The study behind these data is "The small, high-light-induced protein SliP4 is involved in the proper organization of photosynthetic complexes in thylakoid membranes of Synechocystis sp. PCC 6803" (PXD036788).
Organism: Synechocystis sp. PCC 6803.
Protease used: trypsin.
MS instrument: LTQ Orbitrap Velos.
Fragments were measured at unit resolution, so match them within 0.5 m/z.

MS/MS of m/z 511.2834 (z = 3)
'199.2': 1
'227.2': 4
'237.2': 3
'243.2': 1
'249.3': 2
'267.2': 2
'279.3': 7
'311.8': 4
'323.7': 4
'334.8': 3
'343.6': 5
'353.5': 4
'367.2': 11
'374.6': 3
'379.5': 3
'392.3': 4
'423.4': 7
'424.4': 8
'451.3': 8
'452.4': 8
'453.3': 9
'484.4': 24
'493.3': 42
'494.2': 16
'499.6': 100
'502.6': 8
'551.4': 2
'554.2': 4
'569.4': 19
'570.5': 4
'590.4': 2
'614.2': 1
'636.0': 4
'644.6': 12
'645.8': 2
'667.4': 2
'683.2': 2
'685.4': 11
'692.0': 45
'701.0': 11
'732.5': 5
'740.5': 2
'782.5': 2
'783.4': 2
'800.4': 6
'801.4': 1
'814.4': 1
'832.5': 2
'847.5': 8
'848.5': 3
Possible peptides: {"LITQIYDPTINQL": 0.90}
Modified residues: none | Chemical formula: C70H114N16O22 | Precursor error: -0.6 ppm | Explained intensity: 32% | Peptide ends: one end was not made by the enzyme | Order taken from the database: T3-I5, P8-Q12
Annotation: {"227.2": "b2+", "367.2": "b6++", "424.4": "b7++", "569.4": "b5+", "570.5": "b5+ isotope", "667.4": "y6-H2O+", "685.4": "y6+", "692.0": "b12-H2O++", "701.0": "b12++", "732.5": "b6+", "783.4": "y7-NH3+", "800.4": "y7+", "801.4": "y7+ isotope", "847.5": "b7+", "848.5": "b7+ isotope"}